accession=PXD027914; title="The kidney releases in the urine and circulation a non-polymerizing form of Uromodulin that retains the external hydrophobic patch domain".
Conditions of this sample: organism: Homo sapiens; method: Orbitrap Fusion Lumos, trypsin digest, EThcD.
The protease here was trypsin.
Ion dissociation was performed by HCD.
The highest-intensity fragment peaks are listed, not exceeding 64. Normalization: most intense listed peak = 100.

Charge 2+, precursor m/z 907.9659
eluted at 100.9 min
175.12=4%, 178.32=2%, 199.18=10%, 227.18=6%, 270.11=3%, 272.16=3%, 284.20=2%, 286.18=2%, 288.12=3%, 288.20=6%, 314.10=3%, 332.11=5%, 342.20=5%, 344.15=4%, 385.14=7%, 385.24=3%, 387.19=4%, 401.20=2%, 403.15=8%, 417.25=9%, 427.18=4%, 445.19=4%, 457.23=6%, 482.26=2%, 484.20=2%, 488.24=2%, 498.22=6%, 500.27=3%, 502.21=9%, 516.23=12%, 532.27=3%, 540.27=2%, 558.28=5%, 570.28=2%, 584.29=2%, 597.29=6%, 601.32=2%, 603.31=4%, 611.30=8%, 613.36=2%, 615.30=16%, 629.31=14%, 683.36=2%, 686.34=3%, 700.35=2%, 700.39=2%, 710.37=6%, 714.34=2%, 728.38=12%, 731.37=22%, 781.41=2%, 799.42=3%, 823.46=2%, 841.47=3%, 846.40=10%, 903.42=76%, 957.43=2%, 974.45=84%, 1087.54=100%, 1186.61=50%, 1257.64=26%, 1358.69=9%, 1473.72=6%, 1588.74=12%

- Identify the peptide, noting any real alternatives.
  LLDDTAVLAGDQADELR - 90%

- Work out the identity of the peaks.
  175.12: y1, 288.20: y2, 417.25: y3, 532.27: y4, 603.31: y5, 731.37: y6, 846.40: y7, 903.42: y8, 974.45: y9, 1087.54: y10, 1186.61: y11, 1257.64: y12, 1358.69: y13, 1473.72: y14, 1588.74: y15, 227.18: b2, 342.20: b3, 457.23: b4, 558.28: b5, 629.31: b6, 728.38: b7, 841.47: b8, 714.34: y6-NH3, 957.43: y9-NH3, 540.27: b5-H2O, 611.30: b6-H2O, 710.37: b7-H2O, 823.46: b8-H2O, 199.18: a2, 601.32: a6, 700.39: a7, 270.11: int DTA-H2O, 272.16: int TAV, 284.20: int AVL, 288.12: int DTA, 314.10: int DDT-H2O, 332.11: int DDT, 344.15: int LDD, 385.24: int TAVL, 387.19: int DTAV, 403.15: int DDTA, 445.19: int LDDT